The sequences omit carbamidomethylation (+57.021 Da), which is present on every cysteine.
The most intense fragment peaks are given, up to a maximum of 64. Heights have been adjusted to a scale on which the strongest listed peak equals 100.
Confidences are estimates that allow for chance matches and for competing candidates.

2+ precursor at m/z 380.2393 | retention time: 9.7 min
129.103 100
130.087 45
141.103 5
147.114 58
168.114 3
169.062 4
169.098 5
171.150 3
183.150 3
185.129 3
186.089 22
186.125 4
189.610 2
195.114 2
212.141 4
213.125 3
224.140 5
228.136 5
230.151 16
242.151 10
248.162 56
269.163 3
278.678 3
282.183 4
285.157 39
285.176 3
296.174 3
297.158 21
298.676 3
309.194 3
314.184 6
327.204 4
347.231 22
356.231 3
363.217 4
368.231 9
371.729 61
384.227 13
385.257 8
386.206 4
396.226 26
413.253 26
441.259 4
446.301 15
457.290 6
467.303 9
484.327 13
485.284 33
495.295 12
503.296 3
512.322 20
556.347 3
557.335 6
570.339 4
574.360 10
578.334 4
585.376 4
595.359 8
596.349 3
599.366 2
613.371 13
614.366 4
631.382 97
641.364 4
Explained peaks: {"y1-H2O+": 129.103, "y1-NH3+": 130.087, "y1+": 147.114, "b2-H2O+": 168.114, "b2-NH3+": 169.098, "int. GQ": 186.089, "b2+": 186.125, "int. QV": 228.136, "y2-H2O+": 230.151, "y2+": 248.162, "y5-H2O++": 278.678, "int. GQV": 285.157, "b3-H2O+": 296.174, "b3-NH3+": 297.158, "b6-NH3++": 298.676, "b3+": 314.184, "int. QVV": 327.204, "y3+": 347.231, "prec-NH3++": 371.729, "int. GQVV": 384.227, "a4+": 385.257, "b4-NH3+": 396.226, "b4+": 413.253, "y4+": 446.301, "a5+": 484.327, "b5-NH3+": 495.295, "b5+": 512.322, "y5-H2O+": 556.347, "y5-NH3+": 557.335, "y5+": 574.360, "a6+": 585.376, "b6-H2O+": 595.359, "b6-NH3+": 596.349, "b6+": 613.371, "y6+": 631.382}
Shortlist:
* KGQVVTK: 0.99
Modified residues: none; Elemental formula: C33H62N10O10; Calculated mass: 758.4650 Da; Precursor error: -1.3 ppm; Explained intensity: 83%; Bond coverage: 6 of 6; Peptide ends: one end was not made by the enzyme

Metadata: The peptides result from digestion with trypsin. The spectra come from Orbitrap Exploris 480, and fragmentation was by HCD.